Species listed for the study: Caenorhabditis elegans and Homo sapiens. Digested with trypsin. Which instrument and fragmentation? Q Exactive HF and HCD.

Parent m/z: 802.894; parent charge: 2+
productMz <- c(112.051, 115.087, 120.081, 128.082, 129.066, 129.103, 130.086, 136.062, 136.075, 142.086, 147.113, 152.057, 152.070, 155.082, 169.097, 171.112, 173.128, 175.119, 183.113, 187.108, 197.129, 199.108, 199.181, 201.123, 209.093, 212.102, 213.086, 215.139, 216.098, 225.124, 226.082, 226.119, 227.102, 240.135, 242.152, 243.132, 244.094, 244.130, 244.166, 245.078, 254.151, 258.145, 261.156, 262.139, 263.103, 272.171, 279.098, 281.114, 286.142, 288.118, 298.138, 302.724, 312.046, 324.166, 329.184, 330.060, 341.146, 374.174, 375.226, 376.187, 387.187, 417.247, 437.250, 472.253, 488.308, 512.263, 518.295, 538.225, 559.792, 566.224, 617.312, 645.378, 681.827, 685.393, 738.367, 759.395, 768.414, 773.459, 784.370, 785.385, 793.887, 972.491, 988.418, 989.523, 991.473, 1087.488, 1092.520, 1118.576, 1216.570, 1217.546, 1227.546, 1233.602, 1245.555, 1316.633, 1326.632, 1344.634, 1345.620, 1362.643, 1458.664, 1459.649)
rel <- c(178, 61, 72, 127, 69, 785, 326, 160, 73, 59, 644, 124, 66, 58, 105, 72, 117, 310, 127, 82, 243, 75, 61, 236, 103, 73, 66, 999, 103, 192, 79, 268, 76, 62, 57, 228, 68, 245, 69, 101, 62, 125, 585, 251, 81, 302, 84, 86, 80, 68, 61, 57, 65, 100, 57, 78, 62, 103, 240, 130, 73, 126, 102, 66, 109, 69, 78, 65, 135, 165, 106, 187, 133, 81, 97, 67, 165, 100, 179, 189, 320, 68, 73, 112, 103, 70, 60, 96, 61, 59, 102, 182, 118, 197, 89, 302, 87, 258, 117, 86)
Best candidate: EIEDETDRVTGVNK - secure, 99%
Modifications: none
Theoretical neutral mass: 1603.7689 Da
Share of listed intensity explained: 52%
Backbone bonds with an ion: 11 of 13
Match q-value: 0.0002
Protein: Dynamin-1-like protein drp-1 (drp-1, Q8WQC9)
Position in protein: 112-125
Precursor neutral mass: 1603.773 Da
Order not fixed by the main ion series: E5-D7
Fragment annotation:
129.103 → y1-H2O
130.086 → y1-NH3
147.113 → y1
173.128 → internal VT-CO
183.113 → internal VT-H2O
201.123 → internal VT
215.139 → a2
225.124 → b2-H2O
240.135 → internal VTG-H2O
243.132 → b2
244.130 → y2-NH3
245.078 → internal ED
258.145 → internal VTG
261.156 → y2
417.247 → y4
472.253 → internal TDRV
518.295 → y5
559.792 → y10^2
617.312 → y11^2
681.827 → y12^2
738.367 → y13^2
773.459 → y7
793.887 → prec-H2O^2
988.418 → b8
1087.488 → b9
1118.576 → y10
1216.570 → y11-NH3
1227.546 → b11-H2O
1233.602 → y11
1245.555 → b11
1316.633 → a12
1344.634 → b12
1345.620 → y12-NH3
1362.643 → y12
1458.664 → b13